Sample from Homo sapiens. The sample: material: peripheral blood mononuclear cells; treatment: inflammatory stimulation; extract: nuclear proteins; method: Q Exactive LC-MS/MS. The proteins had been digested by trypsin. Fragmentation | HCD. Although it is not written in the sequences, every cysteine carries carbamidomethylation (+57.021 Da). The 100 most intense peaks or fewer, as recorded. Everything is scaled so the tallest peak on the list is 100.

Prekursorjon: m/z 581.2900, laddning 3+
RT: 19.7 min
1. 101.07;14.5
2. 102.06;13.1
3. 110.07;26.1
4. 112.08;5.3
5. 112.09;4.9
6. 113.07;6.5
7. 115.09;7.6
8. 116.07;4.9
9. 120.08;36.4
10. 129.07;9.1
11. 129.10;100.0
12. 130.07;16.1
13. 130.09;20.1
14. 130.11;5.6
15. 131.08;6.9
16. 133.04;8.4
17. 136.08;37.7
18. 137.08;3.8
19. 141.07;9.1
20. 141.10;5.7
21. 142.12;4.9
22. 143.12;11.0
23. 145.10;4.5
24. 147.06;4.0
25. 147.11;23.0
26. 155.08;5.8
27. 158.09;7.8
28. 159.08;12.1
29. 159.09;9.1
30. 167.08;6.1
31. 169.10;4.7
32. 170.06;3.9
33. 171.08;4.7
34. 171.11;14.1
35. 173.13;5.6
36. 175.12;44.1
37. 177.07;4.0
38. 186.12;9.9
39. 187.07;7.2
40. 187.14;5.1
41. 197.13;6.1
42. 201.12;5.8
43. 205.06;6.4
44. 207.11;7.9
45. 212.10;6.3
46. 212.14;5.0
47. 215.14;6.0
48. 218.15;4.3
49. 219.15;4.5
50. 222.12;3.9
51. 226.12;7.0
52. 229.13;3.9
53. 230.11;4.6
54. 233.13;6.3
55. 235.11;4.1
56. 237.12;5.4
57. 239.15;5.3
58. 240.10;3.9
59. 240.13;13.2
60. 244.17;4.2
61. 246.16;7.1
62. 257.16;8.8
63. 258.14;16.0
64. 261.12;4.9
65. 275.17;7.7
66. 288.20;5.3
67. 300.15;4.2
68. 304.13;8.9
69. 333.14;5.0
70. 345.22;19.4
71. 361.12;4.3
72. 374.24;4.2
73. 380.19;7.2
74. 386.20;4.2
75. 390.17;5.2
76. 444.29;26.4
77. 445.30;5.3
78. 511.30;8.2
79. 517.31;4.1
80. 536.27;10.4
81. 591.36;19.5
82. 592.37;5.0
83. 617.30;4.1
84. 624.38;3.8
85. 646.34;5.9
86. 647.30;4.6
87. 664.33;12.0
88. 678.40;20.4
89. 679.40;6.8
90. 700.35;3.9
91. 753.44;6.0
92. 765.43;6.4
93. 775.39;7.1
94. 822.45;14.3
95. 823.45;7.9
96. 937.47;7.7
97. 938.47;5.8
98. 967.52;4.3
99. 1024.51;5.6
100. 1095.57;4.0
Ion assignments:
  175.12 y1+ +R
  246.16 y2+ +A
  345.22 y3+ +V
  444.29 y4+ +V
  591.36 y5+ +F
  678.40 y6+ +S
  765.43 y7+ +S
  822.45 y8+ +G
  937.47 y9+ +D
  1024.51 y10+ +S
  205.06 b2+ +M(ox)G
  304.13 b3+ +V
  158.09 y1-NH3+
  229.13 y2-NH3+
  141.07 b2-CH4SO+
  240.13 b3-CH4SO+
  700.35 b8-H2O+
  177.07 a2+
  212.10 internal ASA-H2O
  230.11 internal ASA
  257.16 internal GKA
  112.09 Imm-R-NH3
  120.08 Imm-F
  445.30 y4+ M+1
  592.37 y5+ M+1
  679.40 y6+ M+1
  823.45 y8+ M+1
  938.47 y9+ M+1
Leading candidate: M(ox)GVGKASASDGSSFVVAR (99%)
Calculated monoisotopic mass: 1740.8465 Da
Precursor mass error: +1.0 ppm
Share of listed intensity explained: 33%
From protein: Golgi-associated plant pathogenesis-related protein 1 (GLIPR2, Q9H4G4)
Measured neutral mass: 1740.848 Da
Order taken from the database: M1-G2, G4-A8